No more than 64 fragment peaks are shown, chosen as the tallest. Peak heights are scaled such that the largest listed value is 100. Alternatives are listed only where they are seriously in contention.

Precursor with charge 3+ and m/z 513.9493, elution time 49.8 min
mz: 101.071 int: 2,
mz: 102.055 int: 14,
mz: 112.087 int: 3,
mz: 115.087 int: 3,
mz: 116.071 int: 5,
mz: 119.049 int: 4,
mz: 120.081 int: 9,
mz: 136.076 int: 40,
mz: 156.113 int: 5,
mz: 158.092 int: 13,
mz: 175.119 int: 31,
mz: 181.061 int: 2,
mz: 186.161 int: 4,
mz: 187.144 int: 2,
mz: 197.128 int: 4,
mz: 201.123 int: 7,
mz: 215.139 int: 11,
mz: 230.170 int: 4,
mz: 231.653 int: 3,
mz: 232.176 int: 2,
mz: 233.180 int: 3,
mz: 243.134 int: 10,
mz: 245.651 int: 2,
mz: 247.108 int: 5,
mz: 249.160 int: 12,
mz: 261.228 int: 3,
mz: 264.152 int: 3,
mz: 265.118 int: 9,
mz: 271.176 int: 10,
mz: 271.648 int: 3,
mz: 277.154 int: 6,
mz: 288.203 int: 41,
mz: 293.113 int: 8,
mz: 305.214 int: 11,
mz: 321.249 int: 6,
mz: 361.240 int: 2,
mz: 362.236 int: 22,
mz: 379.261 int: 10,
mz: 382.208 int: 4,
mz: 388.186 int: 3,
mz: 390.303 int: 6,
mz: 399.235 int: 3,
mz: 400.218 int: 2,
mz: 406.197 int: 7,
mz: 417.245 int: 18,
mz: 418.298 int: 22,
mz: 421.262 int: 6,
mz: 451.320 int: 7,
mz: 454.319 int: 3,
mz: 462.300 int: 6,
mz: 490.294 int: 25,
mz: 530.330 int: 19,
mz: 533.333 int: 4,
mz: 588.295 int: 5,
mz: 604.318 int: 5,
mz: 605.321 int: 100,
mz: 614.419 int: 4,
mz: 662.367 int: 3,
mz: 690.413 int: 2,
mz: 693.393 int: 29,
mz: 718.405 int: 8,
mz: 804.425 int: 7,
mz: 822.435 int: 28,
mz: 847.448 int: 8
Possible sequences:
- (+304.21)-GQDIEYIEIR - 99%
Mods: a TMTpro tag on the N-terminus
Molecular formula: C62[13C]7H111N15[15N]2O22
Mass error: -0.3 ppm
Share of listed intensity explained: 77%
Bond coverage: 9 of 9
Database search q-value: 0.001
From protein: DNA repair protein RAD50 (RAD50, Q92878)
Location: 1157-1166
Taxon: Homo sapiens
Observed mass: 1538.826 Da
Order not fixed by the main ion series: none
Marked peaks:
| m/z | ion |
|---|---|
| 605.321 | b3+ |
| 288.203 | y2+ |
| 136.076 | immonium Y |
| 175.119 | y1+ |
| 693.393 | y5+ |
| 822.435 | y6+ |
| 490.294 | b2+ |
| 362.236 | b1+ |
| 530.330 | y4+ |
| 417.245 | y3+ |
| 102.055 | immonium E |
| 158.092 | y1-NH3+ |
| 249.160 | internal YI-CO |
| 305.214 | whole tag |
| 215.139 | internal IE-CO |
| 243.134 | internal IE |
| 271.176 | y2-NH3+ |
| 265.118 | internal EY-CO |
| 293.113 | internal EY |
| 847.448 | b5+ |
| 718.405 | b4+ |
| 804.425 | y6-H2O+ |
| 406.197 | internal IEY |
| 462.300 | a2+ |
| 277.154 | internal YI |
| 588.295 | b3-NH3+ |
| 388.186 | internal IEY-H2O |
| 112.087 | immonium R-NH3 |
| 399.235 | y3-H2O+ |
| 101.071 | immonium Q |
| 400.218 | y3-NH3+ |
| 690.413 | a4+ |

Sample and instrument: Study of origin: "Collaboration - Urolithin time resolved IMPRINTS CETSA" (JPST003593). Species sampled: Homo sapiens. Recorded for this sample: strain: HEK293; material: cells; fraction: 2. Enzyme used for proteolysis: trypsin. Acquired on Q Exactive with HCD.